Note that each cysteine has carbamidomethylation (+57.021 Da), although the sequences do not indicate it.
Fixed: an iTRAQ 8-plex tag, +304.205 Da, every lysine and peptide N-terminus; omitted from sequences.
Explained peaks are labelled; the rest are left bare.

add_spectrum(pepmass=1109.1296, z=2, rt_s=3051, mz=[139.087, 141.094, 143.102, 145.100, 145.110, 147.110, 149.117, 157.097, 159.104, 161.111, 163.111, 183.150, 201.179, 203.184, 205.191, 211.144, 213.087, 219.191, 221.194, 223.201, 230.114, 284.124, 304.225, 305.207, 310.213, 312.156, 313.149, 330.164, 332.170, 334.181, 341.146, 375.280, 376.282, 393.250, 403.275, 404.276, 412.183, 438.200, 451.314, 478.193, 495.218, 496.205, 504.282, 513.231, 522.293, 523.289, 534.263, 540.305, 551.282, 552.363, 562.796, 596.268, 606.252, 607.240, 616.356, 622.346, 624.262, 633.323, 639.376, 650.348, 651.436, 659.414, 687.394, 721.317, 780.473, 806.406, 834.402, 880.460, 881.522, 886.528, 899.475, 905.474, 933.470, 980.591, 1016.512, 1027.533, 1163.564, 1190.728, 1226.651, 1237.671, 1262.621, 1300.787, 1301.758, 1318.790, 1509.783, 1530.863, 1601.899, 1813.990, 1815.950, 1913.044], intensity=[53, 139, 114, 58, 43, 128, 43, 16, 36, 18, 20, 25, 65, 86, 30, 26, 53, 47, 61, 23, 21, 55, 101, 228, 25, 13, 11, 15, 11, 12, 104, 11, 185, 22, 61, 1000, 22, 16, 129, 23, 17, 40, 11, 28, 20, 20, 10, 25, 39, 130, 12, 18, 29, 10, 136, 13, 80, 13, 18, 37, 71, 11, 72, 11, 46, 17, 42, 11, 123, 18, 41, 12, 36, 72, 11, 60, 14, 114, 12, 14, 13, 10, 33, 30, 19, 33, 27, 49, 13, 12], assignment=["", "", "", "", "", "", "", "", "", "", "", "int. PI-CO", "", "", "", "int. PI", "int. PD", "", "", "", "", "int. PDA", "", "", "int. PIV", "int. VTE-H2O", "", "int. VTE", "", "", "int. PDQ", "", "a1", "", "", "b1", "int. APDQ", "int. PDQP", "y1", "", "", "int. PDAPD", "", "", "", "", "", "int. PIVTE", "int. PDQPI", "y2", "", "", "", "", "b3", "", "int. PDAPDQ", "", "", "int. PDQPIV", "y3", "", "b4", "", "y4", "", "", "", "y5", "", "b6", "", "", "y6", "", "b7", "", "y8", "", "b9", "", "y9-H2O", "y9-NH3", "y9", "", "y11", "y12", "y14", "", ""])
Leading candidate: VPDAPDQPIVTEVTK - 99%
PTMs: only the fixed ones
Precursor error: -3.0 ppm
Intensity explained: 60%
Cleavages seen: 11 of 14
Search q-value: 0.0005
Order not shown by the fragments: P2-D3, P5-D6, P8-I9

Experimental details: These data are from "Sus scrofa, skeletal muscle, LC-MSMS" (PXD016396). organism=Sus scrofa domesticus. Conditions of this sample: run type: fraction series; strain: Duroc x Landrace x Large White crossbred; material: longissimus dorsi skeletal muscle; multiplexed diets: control (1.31% lysine), lysine deficiency (0.83% lysine), lysine rescue, pooled reference; fraction: 10. The protease here was trypsin. Recorded with HCD fragmentation (instrument: Orbitrap Fusion).